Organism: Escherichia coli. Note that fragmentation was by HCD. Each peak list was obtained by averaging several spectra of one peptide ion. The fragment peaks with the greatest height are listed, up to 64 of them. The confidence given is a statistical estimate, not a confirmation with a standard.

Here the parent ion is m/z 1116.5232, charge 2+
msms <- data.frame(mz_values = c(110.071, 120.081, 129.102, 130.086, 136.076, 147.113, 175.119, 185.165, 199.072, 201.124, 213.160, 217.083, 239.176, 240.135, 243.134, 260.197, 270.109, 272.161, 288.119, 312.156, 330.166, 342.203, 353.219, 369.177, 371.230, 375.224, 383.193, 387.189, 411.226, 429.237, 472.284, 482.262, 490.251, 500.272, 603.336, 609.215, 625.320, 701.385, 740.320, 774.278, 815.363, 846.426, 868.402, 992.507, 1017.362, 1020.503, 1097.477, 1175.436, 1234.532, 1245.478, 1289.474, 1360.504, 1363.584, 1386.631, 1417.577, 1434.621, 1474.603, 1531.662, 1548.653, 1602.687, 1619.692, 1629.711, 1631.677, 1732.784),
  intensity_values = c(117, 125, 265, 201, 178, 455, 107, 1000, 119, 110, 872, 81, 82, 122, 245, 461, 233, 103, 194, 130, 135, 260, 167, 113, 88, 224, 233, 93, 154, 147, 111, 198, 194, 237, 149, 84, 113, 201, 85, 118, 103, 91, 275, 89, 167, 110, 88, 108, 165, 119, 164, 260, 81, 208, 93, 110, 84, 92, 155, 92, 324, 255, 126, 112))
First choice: VLESAIANAEHNDGADIDDLK, carrying a sodium ion in place of a proton (+21.982 Da) at an undetermined site
Confidence in the match: 99%
Species: Escherichia coli
Peak labels:
mz,ion
110.071,imm. H
129.102,y1-H2O
130.086,y1-NH3
147.113,y1
185.165,a2
199.072,int. ES-H2O
213.160,b2
217.083,int. ES
243.134,int. LE
260.197,y2
270.109,int. ESA-H2O
272.161,int. SAI
288.119,int. ESA
312.156,int. LES-H2O
330.166,int. LES
342.203,b3
375.224,y3
411.226,b4-H2O
429.237,b4
472.284,a5
482.262,b5-H2O
490.251,y4
500.272,b5
603.336,y5
625.320,b12^2+
815.363,b16^2+
846.426,y8
1097.477,y10
1234.532,y11
1363.584,y12
1386.631,b13
1417.577,y13-NH3
1434.621,y13
1548.653,y14
1619.692,y15
1629.711,b16
1732.784,y16